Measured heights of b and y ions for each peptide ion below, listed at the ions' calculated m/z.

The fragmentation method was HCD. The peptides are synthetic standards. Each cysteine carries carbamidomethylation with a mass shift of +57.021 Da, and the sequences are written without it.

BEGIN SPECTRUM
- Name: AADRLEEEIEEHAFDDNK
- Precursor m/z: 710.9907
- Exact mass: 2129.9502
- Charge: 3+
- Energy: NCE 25
|m/e|Abund|Annotation|
|---:|---:|---:|
|261.1557|50|y2|
|709.3151|12|y6|
|711.8284|25|b12++|
|747.3470|25|b13++|
|878.3947|25|b15++|
|914.4214|12|b8|
|935.9081|100|b16++|
|992.9296|12|b17++|
END SPECTRUM

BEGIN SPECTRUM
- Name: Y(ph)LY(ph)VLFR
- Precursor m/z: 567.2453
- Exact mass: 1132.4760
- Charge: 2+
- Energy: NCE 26
|m/e|Abund|Annotation|
|---:|---:|---:|
|175.1190|48|y1|
|322.1874|20|y2|
|357.1210|17|b2|
|435.2714|79|y3|
|445.7304|23|y6++|
|534.3398|56|y4|
|600.1506|51|b3|
|699.2191|20|b4|
|777.3695|100|y5|
END SPECTRUM

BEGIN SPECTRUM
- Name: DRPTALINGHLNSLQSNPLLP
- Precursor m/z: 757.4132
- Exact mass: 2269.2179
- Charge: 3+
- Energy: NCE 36
|m/e|Abund|Annotation|
|---:|---:|---:|
|116.0706|55|y1|
|229.1547|22|y2|
|272.1353|9|b2|
|538.2858|23|b10++|
|541.2729|7|b5|
|594.8278|22|b11++|
|651.8493|35|b12++|
|654.3569|14|b6|
|695.3653|100|b13++|
|751.9073|48|b14++|
|752.3994|22|y14++|
|767.4410|14|b7|
|815.9366|54|b15++|
|859.4526|30|b16++|
|881.4839|8|b8|
|916.4741|97|b17++|
|1188.6484|12|b11|
END SPECTRUM